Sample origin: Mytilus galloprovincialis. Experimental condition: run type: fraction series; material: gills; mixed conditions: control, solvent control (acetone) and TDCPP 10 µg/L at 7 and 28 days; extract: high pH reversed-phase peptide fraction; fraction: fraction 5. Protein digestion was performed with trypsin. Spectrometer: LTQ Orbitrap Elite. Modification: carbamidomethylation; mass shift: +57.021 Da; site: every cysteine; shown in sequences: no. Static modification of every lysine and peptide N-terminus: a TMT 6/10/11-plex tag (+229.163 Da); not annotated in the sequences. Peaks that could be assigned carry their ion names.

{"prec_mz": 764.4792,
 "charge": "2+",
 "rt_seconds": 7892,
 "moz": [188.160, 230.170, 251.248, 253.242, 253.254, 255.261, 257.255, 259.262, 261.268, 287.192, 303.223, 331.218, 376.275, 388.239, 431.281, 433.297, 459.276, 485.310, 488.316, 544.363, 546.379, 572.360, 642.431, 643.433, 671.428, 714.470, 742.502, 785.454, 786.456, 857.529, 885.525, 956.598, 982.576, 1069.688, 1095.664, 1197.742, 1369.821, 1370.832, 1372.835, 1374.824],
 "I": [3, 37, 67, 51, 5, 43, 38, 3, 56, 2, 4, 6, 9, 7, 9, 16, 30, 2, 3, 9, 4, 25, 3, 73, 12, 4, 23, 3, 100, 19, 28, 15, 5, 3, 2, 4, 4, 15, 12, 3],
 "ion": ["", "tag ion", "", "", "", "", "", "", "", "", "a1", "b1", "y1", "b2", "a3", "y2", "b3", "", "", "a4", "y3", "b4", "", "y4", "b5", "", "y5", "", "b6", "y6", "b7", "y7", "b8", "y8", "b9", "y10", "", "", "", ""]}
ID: TGAIVDVPIGK (very high, 99%)
PTMs: only the fixed ones
Molecular formula: C64[13C]8H124N14[15N]2O19
Taxon: Mytilus galloprovincialis
Order taken from the database: none